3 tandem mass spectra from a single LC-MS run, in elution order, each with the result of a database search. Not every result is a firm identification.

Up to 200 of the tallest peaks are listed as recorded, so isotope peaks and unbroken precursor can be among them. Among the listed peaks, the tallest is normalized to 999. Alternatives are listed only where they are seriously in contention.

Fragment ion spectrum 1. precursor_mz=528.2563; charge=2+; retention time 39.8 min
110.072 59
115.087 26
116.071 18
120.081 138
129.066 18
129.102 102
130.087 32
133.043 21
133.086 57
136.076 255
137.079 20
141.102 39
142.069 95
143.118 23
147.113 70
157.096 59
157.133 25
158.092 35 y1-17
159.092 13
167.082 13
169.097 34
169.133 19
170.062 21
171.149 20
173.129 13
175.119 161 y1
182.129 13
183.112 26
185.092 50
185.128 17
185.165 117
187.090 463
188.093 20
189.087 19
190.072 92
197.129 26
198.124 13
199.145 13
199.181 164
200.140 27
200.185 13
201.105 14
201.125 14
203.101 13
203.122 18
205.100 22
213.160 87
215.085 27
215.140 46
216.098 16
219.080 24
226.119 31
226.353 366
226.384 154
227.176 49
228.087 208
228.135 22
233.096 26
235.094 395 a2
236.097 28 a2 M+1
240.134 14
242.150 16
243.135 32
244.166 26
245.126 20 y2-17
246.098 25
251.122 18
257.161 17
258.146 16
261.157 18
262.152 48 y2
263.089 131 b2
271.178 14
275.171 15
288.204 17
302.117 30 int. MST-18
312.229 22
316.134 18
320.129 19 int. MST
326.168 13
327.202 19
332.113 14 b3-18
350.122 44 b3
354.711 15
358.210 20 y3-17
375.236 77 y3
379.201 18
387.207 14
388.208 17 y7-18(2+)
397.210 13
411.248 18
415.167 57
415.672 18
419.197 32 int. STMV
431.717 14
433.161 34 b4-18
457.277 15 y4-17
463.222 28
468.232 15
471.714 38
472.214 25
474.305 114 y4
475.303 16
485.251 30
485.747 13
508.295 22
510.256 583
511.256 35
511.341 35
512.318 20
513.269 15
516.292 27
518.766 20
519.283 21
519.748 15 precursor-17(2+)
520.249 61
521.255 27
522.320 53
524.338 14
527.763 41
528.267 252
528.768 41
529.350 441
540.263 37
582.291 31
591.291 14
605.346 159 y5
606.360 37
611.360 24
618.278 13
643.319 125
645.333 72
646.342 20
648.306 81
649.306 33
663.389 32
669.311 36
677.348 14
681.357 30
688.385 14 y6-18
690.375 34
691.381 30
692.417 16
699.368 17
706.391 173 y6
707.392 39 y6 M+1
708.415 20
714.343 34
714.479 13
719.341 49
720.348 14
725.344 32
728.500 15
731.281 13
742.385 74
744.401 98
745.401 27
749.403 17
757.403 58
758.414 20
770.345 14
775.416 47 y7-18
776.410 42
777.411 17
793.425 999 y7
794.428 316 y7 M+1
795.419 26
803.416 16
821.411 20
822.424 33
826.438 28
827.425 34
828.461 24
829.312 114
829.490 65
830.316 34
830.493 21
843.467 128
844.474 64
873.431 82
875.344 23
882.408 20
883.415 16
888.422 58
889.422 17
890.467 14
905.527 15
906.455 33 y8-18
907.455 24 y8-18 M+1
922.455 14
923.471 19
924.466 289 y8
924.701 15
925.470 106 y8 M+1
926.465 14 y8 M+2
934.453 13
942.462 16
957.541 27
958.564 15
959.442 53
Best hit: MMSTMVLSR
Est. probability: 0.99
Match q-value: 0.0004
Precursor neutral mass: 1054.498 Da

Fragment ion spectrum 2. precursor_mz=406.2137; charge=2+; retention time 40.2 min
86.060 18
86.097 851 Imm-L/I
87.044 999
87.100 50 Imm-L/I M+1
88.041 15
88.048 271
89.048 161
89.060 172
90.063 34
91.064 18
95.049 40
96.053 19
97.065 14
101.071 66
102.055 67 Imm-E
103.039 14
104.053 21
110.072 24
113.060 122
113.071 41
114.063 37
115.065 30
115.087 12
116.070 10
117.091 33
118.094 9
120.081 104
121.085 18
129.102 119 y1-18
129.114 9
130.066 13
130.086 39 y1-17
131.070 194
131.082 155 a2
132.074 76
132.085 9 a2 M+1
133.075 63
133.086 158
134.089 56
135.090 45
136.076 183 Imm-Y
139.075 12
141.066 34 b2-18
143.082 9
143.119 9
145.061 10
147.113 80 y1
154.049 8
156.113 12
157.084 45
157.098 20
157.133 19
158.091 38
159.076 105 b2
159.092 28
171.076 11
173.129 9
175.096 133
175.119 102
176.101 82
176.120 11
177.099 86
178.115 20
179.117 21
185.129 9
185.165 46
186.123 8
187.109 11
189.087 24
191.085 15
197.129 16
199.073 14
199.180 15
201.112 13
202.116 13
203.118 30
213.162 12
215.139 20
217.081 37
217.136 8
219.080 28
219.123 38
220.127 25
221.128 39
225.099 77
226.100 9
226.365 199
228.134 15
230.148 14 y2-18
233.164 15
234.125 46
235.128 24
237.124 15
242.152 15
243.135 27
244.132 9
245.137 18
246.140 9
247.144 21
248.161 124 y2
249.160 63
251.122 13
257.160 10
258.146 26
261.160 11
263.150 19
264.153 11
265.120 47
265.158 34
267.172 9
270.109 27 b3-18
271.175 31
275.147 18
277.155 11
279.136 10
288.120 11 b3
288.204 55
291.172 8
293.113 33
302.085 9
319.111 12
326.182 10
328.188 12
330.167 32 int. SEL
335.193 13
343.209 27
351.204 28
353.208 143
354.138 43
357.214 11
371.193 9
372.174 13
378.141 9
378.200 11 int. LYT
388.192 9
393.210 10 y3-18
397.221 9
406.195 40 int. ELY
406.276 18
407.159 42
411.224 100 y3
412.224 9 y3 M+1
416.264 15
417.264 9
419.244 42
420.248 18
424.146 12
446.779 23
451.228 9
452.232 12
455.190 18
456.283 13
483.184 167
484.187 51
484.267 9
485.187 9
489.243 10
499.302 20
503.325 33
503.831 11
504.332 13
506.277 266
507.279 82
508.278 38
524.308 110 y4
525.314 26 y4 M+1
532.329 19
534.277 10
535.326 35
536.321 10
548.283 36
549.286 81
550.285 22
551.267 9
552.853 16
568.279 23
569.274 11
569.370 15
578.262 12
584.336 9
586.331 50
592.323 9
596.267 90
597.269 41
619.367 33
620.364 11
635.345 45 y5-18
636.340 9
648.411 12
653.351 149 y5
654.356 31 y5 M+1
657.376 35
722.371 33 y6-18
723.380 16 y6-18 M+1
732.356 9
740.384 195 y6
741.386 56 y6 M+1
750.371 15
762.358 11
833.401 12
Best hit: ASELYTK
Est. probability: 0.99
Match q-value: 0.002
Precursor neutral mass: 810.413 Da

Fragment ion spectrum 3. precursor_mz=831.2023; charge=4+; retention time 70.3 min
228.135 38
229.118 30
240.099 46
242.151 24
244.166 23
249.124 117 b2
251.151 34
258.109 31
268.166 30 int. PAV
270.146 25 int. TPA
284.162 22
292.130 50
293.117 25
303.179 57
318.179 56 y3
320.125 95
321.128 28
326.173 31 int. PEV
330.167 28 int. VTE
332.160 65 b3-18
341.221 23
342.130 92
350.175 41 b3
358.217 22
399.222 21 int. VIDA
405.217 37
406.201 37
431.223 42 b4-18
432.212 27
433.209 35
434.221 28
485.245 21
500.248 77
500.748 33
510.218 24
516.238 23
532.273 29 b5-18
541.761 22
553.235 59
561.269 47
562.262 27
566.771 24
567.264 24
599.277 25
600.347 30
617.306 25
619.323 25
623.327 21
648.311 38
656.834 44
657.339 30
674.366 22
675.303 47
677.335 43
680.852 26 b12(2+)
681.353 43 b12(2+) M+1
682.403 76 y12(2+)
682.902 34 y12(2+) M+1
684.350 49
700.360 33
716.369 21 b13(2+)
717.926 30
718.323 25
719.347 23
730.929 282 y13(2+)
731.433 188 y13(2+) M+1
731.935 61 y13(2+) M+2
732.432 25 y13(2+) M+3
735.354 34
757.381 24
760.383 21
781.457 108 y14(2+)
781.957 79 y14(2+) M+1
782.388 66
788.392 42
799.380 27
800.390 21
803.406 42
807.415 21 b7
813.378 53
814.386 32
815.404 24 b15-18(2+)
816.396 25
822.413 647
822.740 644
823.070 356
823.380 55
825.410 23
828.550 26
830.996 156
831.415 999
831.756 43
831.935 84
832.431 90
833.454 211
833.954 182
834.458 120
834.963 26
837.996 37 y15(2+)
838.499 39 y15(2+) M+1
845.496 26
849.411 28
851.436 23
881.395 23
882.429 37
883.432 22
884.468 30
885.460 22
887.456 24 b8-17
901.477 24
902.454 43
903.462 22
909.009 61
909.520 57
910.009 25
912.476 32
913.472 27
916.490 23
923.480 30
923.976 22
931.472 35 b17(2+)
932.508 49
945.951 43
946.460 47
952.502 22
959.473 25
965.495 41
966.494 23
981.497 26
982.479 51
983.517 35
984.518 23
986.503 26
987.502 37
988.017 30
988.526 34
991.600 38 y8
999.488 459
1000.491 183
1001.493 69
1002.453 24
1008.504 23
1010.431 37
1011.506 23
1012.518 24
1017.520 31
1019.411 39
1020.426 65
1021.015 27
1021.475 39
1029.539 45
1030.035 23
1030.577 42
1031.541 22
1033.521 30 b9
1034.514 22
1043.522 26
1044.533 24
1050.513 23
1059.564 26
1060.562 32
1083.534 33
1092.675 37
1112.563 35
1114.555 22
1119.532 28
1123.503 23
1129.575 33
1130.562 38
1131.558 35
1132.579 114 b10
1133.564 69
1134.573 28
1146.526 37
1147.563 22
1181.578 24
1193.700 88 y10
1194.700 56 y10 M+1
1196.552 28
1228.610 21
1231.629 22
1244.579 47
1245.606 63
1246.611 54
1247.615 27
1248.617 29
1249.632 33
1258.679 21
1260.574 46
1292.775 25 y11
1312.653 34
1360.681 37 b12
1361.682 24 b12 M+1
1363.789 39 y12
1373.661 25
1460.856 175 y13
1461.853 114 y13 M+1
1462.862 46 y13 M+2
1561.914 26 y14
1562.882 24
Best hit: TFTVTEKPEVIDASELTPAVTTYK(+57.02)LVINGK
Est. probability: 0.35
Precursor neutral mass: 3320.780 Da

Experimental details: This one is from Homo sapiens. The sample: strain: MCF7; material: cells; extract: pan-14-3-3 immunoprecipitation. Digested with trypsin. Spectra were acquired by HCD fragmentation; the instrument was Orbitrap Exploris 480.